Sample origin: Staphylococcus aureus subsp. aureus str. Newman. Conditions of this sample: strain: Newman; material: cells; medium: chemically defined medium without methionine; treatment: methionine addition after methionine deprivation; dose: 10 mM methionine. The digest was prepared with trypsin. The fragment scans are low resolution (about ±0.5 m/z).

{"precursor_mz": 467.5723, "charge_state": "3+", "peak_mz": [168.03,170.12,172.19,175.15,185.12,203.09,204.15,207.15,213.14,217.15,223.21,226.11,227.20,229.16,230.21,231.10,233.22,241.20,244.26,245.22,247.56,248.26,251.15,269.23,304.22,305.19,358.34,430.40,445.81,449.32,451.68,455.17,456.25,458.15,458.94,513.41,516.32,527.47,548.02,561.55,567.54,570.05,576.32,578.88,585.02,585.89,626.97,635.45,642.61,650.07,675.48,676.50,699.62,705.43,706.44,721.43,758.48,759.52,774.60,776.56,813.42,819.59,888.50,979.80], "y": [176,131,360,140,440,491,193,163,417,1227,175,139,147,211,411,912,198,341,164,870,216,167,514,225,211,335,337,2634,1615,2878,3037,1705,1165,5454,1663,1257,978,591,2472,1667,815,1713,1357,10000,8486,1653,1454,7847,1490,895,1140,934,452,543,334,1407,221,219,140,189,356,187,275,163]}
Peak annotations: y8+ (888.50) | y10++ +MH (578.88) | y11++ +L (635.45) | b2+ +ML (245.22) | b7+ (813.42) | a2+ (217.15) | b8-NH3++ or b8-H2O++ (455.17) | y9++ or b4+ (513.41)
First choice: MLMHNGEINTIK
Match probability: 0.85
Other contenders: anything else (0.15)
Molecular formula: C59H101N17O18S2 | Theoretical neutral mass: 1399.6952 Da | Precursor error: -0.1 ppm | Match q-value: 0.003 | Protein: Glutamate synthase, large subunit (gltB, A0A0H3KEH4) | Precursor neutral mass: 1399.695 Da | Stretches of unproven order: M3-H4, N5-E7, I8-K12